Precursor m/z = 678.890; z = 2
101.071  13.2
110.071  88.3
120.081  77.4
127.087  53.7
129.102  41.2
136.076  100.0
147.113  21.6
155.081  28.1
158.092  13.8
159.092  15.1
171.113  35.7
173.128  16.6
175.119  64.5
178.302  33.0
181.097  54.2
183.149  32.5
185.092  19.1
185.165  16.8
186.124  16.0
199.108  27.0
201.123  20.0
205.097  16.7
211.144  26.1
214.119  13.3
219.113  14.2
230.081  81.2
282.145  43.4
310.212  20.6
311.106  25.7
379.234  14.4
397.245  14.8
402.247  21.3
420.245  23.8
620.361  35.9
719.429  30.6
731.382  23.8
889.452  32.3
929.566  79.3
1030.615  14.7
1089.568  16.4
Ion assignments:
* 147.113 = y1 +K
* 420.245 = y4 +ATT
* 620.361 = y6 +SI
* 719.429 = y7 +V
* 929.566 = y9 +PL
* 1030.615 = y10 +T
* 129.102 = y1-H2O
* 101.071 = a2
Leading candidate: GAPTTPLVSIATTK [90%]
Molecular formula: C60H105N15O20
Share of listed intensity explained: 19%
Bond coverage: 6 of 13
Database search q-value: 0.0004
Source protein: aldehyde dehydrogenase (NAD(+)) (O3P69_015102, A0AAW0T4V3)
Protein positions: 218-231

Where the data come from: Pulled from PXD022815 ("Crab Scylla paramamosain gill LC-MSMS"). Sample from Scylla paramamosain. The digestion used trypsin. How were the spectra acquired? On Orbitrap Fusion Lumos, using HCD.